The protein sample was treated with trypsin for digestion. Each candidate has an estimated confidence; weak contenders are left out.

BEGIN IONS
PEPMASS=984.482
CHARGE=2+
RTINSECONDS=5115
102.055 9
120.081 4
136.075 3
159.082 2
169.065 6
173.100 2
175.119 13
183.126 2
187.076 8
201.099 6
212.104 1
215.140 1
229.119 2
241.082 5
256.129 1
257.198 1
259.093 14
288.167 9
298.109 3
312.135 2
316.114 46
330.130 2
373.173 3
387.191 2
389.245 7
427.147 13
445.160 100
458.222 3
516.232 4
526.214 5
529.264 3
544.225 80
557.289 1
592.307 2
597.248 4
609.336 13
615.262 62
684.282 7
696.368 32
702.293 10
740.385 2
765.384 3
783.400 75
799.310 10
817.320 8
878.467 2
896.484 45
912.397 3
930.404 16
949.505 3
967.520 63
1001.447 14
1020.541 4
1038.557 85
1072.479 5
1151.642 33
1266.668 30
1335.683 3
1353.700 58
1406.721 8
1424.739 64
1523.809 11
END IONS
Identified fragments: 175.119 y1 +R, 609.336 y5, 696.368 y6 +S, 783.400 y7 +S, 896.484 y8 +L, 967.520 y9 +A, 1038.557 y10 +A, 1151.642 y11 +I, 1266.668 y12 +D, 1353.700 y13 +S, 1424.739 y14 +A, 1523.809 y15 +V, 316.114 b3 +[+27.9949]-SAE, 445.160 b4 +E, 544.225 b5 +V, 615.262 b6 +A, 702.293 b7 +S, 817.320 b8 +D, 930.404 b9 +I, 1001.447 b10 +A, 1072.479 b11 +A, 592.307 y5-NH3, 765.384 y7-H2O, 878.467 y8-H2O, 949.505 y9-H2O, 1020.541 y10-H2O, 1335.683 y13-H2O, 1406.721 y14-H2O, 427.147 b4-H2O, 526.214 b5-H2O, 597.248 b6-H2O, 684.282 b7-H2O, 799.310 b8-H2O, 912.397 b9-H2O, 516.232 a5, 215.140 int(TI), 229.119 int(EV), 241.082 int(EE-H2O), 259.093 int(EE), 330.130 int(AEE), 373.173 int(VASD), 102.055 immonium E, 136.075 immonium Y
Putative peptide: [+27.9949]-SAEEVASDIAALSSYGTIR
Match probability: 0.85
Modified residues: formylation on the N-terminus; Chemical formula: C83H134N22O33; Theoretical neutral mass: 1966.9484 Da; Share of listed intensity explained: 94%